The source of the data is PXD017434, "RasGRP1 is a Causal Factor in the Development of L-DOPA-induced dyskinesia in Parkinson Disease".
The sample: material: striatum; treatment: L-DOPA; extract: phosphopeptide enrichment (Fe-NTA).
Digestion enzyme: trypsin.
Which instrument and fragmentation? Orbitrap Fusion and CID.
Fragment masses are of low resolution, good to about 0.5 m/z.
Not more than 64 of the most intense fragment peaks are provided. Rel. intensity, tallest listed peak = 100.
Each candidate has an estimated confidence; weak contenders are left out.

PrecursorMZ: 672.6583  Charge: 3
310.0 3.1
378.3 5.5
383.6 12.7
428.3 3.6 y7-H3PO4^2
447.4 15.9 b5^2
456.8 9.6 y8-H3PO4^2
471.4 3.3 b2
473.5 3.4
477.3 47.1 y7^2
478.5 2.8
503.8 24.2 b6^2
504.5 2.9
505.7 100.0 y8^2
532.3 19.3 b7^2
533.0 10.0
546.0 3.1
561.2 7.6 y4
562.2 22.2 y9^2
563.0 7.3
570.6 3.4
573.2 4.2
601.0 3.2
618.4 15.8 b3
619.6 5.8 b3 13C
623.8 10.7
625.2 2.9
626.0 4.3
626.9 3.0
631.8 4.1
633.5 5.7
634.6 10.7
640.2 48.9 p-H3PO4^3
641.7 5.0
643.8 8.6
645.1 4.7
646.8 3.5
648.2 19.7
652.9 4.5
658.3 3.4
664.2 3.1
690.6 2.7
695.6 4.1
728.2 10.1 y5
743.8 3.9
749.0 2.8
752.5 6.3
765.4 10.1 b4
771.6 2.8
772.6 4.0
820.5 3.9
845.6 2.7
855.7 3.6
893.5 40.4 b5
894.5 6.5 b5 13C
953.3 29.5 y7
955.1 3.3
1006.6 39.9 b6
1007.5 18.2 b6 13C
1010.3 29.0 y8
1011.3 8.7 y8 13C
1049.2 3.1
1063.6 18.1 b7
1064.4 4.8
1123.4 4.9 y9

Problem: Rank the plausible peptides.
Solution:
1. [+229.1629]-LQFFQIGPQS[+79.9663]PC[+57.0215]ER, 0.99

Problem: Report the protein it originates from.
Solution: Ankyrin 3, epithelial (Ank3, A0A087WRP9), residues 123 to 136.